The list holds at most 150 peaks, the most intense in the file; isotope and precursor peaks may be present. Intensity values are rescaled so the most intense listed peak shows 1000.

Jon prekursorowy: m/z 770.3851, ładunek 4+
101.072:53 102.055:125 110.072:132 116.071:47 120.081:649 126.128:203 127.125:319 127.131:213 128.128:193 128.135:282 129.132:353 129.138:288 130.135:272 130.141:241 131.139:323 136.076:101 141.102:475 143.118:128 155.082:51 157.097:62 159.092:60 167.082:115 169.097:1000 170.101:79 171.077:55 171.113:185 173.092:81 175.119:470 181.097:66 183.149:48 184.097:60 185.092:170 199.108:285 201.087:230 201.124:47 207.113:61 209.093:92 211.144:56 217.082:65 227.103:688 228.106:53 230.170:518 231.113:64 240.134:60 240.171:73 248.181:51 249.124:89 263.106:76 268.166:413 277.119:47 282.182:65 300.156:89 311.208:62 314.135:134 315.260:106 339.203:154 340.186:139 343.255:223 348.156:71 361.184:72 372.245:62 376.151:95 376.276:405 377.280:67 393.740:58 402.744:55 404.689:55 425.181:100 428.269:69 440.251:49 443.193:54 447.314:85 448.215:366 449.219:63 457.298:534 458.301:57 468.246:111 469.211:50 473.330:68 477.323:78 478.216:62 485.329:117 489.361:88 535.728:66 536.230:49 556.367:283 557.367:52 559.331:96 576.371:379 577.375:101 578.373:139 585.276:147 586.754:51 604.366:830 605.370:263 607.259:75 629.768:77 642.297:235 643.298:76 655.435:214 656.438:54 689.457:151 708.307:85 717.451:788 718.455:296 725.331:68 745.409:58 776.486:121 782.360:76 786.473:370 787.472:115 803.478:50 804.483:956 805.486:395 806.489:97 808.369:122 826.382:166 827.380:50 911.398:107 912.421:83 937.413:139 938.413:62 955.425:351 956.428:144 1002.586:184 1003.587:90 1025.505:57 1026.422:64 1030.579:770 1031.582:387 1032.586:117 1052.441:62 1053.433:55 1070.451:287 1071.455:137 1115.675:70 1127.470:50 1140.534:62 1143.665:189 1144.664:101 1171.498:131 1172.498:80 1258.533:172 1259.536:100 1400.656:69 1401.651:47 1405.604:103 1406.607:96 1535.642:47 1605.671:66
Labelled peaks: 175.119: y1 +R; 361.184: y3 +AD; 181.097: y3++; 448.215: y4 +S; 585.276: y5 +H; 642.297: y6 +G; 343.255: b1 +(tmt)-L; 457.298: b2 +N; 604.366: b3 +F; 717.451: b4 +L; 804.483: b5 +S; 1030.579: b7 +PE; 1143.665: b8 +L; 725.331: y7-CH4SO; 826.382: y8-CH4SO; 955.425: y9-CH4SO; 911.398: y17-NH3++; 786.473: b5-H2O; 315.260: a1; 576.371: a3; 689.457: a4; 776.486: a5; 1002.586: a7; 1115.675: a8; 268.166: int PAV; 282.182: int LPA; 300.156: int VAE; 314.135: int SPE; 339.203: int PAVA; 340.186: int PEL; 348.156: int AEF; 468.246: int PAVAE; 102.055: E immonium; 110.072: H immonium; 120.081: F immonium; 230.170: tag ion; 126.128: reporter; 127.125: reporter; 127.131: reporter; 128.128: reporter; 128.135: reporter; 129.132: reporter; 129.138: reporter; 130.135: reporter; 130.141: reporter; 131.139: reporter; 449.219: y4 13C; 458.301: b2 13C; 577.375: a3 13C; 605.370: b3 13C; 643.298: y6 13C; 718.455: b4 13C; 787.472: b5-H2O 13C; 805.486: b5 13C; 806.489: b5 13C2; 827.380: y8-CH4SO 13C; 956.428: y9-CH4SO 13C; 1003.587: a7 13C; 1031.582: b7 13C; 1032.586: b7 13C2; 1144.664: b8 13C
Match: (tmt)-LNFLSPELPAVAEFSTNETM(ox)GHSADR (confidence 90%)
PTMs: a TMT 6/10/11-plex tag on the N-terminus and oxidation on M20 | Elemental formula: C131[13C]4H209N34[15N]O45S | Calculated mass: 3077.4967 Da | Backbone bonds with an ion: 12 of 25 | Protein match: Trifunctional enzyme subunit beta, mitochondrial (Hadhb, Q99JY0) | Residues: 205-230 | Order not fixed by the main ion series: P6-E7, P9-M20, A24-D25

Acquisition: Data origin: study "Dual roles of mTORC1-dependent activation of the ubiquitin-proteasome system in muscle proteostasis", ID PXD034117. In terms of species, the sample is from Mus musculus. Sample conditions: material: skeletal muscle. Peptides were produced with trypsin as the protease. The measurements were made on Q Exactive HF.